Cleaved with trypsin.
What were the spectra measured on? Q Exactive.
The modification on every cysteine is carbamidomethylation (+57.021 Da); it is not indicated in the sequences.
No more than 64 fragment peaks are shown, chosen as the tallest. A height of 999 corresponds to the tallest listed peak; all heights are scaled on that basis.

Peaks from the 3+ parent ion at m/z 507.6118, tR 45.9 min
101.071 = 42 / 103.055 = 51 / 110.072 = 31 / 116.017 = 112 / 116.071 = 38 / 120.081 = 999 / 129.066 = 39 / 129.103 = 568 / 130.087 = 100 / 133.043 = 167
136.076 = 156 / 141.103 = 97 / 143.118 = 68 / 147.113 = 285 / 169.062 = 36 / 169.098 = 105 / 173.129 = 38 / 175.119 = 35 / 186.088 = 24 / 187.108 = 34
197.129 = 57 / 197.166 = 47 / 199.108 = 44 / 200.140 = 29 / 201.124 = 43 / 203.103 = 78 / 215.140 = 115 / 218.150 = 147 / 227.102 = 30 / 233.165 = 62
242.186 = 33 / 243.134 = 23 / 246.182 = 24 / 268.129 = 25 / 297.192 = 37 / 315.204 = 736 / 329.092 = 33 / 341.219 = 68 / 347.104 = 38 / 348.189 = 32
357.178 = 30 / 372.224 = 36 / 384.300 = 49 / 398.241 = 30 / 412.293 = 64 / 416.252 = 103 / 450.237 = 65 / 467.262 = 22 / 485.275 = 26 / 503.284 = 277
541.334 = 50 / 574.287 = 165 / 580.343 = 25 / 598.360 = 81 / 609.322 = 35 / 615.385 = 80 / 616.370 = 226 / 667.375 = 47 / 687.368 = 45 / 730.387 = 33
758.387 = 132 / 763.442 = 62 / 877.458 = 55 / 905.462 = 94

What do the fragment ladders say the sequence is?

From precursor m/z 507.6118 and charge 3+, the neutral mass comes to 1519.814 Da.

y fragments, read from the C-terminus, starting with one water and one proton (19.018):
y1 147.113: +128.095 = K
y2 218.150: +71.037 = A
y3 315.204: +97.054 = P
y4 416.252: +101.048 = T
y5 503.284: +87.032 = S
y6 616.370: +113.086 = L/I
y7 763.442: +147.072 = F
From the final y ion to the whole peptide (MH+): 757.38 = residues left unassigned

Beginning at a proton (1.007), read the b ions from the N-terminus:
b2 242.186: +241.179 = a gap, perhaps K + L/I
b4 412.293: +170.107 = a gap, perhaps A + V, or G + L/I
b5 541.334: +129.041 = E
b6 598.360: +57.026 = G
b7 758.387: +160.027 = C(+57.02)
b8 905.462: +147.075 = F

That gives {241.179}{170.107}EGCFLSTPAK; these steps do not settle the rest. Read L as L or I.

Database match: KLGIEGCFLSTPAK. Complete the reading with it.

241.179: KL, 241.179 by calculation
170.107: GI, 170.106 by calculation
Total: 1519.807 Da calculated, 1519.814 Da from the precursor.

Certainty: 0.99
Assignments: 120.081: imm. F | 129.103: y1-H2O | 130.087: y1-NH3 | 133.043: imm. C(cam) | 141.103: b3-H2O²⁺ | 147.113: y1 | 169.098: int(PA) | 199.108: int(TP) | 200.140: y2-H2O | 201.124: y2-NH3 | 215.140: int(IE-CO) | 218.150: y2 | 242.186: b2 | 243.134: int(IE) | 297.192: y3-H2O | 315.204: y3 | 329.092: int(EGC-H2O) | 347.104: int(EGC) | 357.178: int(GIEG) | 384.300: a4 | 398.241: y4-H2O | 412.293: b4 | 416.252: y4 | 485.275: y5-H2O | 503.284: y5 | 541.334: b5 | 580.343: b6-H2O | 598.360: b6 | 616.370: y6 | 758.387: b7 | 763.442: y7 | 877.458: a8 | 905.462: b8